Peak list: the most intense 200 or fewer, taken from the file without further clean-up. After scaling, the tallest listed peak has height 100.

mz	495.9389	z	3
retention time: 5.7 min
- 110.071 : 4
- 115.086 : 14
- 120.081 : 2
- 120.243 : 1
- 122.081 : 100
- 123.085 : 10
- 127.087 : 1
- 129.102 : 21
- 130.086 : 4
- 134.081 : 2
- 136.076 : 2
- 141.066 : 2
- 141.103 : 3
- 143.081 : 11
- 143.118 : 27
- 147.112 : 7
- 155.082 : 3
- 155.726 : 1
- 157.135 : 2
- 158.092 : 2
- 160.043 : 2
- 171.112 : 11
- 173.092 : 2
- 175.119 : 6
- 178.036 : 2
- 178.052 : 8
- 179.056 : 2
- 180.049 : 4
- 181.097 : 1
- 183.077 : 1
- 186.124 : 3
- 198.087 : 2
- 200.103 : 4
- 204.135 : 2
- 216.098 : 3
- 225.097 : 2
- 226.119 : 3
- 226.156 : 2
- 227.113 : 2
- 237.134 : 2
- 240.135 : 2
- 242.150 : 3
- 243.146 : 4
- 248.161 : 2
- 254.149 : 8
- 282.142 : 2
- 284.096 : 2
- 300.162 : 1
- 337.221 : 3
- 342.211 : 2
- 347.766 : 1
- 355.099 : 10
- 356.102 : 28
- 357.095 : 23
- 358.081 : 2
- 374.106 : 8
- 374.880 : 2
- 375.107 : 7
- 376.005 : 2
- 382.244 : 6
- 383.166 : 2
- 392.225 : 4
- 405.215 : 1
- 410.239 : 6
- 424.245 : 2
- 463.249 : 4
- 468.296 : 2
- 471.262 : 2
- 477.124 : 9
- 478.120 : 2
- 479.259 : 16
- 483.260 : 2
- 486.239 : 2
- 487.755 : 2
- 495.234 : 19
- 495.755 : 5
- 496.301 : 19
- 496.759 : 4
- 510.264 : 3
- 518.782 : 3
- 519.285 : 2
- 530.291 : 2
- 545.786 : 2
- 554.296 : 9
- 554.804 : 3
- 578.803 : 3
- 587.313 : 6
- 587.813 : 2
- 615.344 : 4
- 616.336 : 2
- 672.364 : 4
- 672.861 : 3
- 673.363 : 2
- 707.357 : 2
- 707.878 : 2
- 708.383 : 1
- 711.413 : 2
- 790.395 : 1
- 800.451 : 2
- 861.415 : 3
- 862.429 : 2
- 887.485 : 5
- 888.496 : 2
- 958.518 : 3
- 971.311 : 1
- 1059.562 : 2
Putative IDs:
#1 AAGINTASGKPNKEK, firm, 99%
Mods: none; Precursor error: +0.1 ppm; Intensity explained: 20%; Backbone bonds with an ion: 10 of 14; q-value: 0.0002; Stretches of unproven order: G9-K10, P11-E14
Identified fragments: 115.09: a2; 129.10: y1-H2O; 130.09: y1-NH3; 143.08: b2; 147.11: y1; 200.10: b3; 392.23: y7-NH3^2+; 471.26: y9-NH3^2+; 510.26: b6-H2O; 530.29: y10^2+; 578.80: y11-NH3^2+; 587.31: y11^2+; 587.81: y11^2+ isotope; 615.34: y5; 672.36: y13^2+; 672.86: y13^2+ isotope; 673.36: y13^2+ 2nd isotope; 707.88: y14^2+; 708.38: y14^2+ isotope; 800.45: y7; 887.49: y8; 888.50: y8 isotope; 958.52: y9; 1059.56: y10

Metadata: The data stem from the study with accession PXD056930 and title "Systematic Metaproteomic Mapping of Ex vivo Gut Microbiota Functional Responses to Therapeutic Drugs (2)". Experimental condition: organism: human gut metagenome; material: feces (ex vivo cultured gut microbiota). Digestion protease: trypsin. Note that the data were acquired on Orbitrap Exploris 480 with HCD fragmentation.